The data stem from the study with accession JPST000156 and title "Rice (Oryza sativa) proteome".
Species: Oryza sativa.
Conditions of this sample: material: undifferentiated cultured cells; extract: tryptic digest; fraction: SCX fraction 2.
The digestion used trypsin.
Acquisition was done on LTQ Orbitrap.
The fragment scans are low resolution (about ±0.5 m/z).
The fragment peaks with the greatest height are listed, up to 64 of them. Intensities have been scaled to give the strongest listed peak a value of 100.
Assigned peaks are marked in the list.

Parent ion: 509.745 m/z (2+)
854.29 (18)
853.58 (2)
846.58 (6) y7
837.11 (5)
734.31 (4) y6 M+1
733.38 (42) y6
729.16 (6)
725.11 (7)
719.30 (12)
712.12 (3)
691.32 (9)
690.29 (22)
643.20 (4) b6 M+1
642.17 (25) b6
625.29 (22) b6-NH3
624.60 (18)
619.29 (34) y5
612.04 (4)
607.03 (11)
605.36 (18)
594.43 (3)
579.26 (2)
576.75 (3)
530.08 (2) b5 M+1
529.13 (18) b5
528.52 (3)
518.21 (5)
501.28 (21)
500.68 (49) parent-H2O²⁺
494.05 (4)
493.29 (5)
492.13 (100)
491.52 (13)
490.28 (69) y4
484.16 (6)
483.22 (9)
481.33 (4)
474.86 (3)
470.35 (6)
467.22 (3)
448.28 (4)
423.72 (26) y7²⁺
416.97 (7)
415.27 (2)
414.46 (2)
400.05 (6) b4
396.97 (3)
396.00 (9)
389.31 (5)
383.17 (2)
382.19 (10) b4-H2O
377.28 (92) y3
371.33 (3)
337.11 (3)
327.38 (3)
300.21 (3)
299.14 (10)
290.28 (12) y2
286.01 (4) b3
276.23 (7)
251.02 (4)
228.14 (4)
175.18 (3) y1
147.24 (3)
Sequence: GDLNEISDR
Confidence in the match: very strong
PTMs: none
Formula: C40H67N13O18
Bonds covered: 7 of 8
Order not fixed by the main ion series: G1-D2